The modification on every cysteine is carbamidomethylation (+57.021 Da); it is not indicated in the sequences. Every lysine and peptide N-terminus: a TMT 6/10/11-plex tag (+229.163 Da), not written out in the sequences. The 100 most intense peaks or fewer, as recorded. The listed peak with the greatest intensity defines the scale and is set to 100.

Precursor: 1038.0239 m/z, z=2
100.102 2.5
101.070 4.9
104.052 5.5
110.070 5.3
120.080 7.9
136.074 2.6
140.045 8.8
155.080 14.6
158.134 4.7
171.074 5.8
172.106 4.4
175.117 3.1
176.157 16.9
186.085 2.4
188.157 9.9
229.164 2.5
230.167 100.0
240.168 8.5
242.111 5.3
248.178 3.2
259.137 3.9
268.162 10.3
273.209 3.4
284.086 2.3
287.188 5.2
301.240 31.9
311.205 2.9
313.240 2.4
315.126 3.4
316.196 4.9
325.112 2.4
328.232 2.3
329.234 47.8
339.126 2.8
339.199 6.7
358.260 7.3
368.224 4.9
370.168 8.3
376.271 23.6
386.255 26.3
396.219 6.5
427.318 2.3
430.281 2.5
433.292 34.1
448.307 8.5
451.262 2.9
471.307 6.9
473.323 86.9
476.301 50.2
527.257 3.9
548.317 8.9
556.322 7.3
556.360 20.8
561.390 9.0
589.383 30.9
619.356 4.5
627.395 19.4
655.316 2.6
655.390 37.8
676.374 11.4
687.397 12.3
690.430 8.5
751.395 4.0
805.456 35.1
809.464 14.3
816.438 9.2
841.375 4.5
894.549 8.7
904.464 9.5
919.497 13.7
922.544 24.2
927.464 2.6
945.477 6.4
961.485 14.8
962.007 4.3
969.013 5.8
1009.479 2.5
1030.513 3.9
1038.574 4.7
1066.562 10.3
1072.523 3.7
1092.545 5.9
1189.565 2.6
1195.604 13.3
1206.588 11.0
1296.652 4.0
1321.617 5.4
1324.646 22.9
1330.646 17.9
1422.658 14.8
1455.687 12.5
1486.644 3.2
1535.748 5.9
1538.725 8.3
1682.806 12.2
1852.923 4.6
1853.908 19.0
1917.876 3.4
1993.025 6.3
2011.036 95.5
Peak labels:
| m/z | ion |
|---|---|
| 104.052 | Imm-M |
| 120.080 | Imm-F |
| 230.167 | tag ion |
| 301.240 | a1 |
| 329.234 | b1 |
| 358.260 | y1-H2O |
| 376.271 | y1 |
| 448.307 | a2 |
| 473.323 | y2 |
| 476.301 | b2 |
| 556.360 | y3-CH4SO |
| 561.390 | a3 |
| 589.383 | b3 |
| 687.397 | y4-CH4SO |
| 690.430 | b4 |
| 751.395 | y4 |
| 805.456 | b5 |
| 816.438 | y5-CH4SO |
| 919.497 | b6 |
| 945.477 | y6-CH4SO |
| 1009.479 | y6 |
| 1038.574 | a7 |
| 1066.562 | b7 |
| 1092.545 | y7-CH4SO |
| 1195.604 | b8 |
| 1206.588 | y8-CH4SO |
| 1296.652 | a9 |
| 1321.617 | y9-CH4SO |
| 1324.646 | b9 |
| 1422.658 | y10-CH4SO |
| 1455.687 | b10 |
| 1486.644 | y10 |
| 1535.748 | y11-CH4SO |
| 1538.725 | b11-CH4SO |
| 1682.806 | y12-CH4SO |
Likeliest peptide: VFITDNFEEMM[Oxidation]PK [0.95]
PTMs: oxidation on M11 | Elemental formula: C88[13C]8H149N17[15N]2O27S2 | Monoisotopic mass: 2074.0521 Da | Precursor error: -9.1 ppm | Explained intensity: 52% | Source protein: Histidine kinase/HSP90-like ATPase domain-containing protein (NEMVEDRAFT_v1g181671, A7RT97) | Species: Nematostella vectensis | Observed mass: 2074.033 Da | Order taken from the database: none

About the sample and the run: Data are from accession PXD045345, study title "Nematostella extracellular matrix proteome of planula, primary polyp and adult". The sample was prepared from Nematostella vectensis. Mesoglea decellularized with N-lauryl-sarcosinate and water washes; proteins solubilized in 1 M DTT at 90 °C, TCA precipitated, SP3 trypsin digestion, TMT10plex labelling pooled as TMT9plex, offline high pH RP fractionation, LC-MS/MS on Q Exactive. The sample: material: decellularized mesoglea (extracellular matrix). The digesting enzyme was trypsin. The experiment used Q Exactive as its mass spectrometer.